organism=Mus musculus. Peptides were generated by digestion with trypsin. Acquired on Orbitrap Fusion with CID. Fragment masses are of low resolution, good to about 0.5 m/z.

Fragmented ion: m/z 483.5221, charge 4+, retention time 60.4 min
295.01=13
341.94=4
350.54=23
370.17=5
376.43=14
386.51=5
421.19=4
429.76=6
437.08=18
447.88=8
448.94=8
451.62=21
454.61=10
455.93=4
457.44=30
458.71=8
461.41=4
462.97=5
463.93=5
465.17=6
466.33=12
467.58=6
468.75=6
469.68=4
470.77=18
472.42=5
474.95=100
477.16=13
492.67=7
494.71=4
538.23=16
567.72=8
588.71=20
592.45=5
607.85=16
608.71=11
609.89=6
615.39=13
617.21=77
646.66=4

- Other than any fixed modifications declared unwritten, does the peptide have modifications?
  Yes. On the peptide: a TMT 6/10/11-plex tag on K2.

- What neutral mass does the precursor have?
  The neutral mass is 1930.059 Da, from (m/z − 1.00728) × 4.

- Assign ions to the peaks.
  437.08 = y7^2, 538.23 = y9^2 +SD, 588.71 = y10^2 +T, 617.21 = y11^2 +G, 457.44 = b2 +VK(+229.16), 350.54 = b4^2 +NQ

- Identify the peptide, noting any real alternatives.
  VK(+229.16)NQGTSDFLPSRPR
Confidence: probable, 95%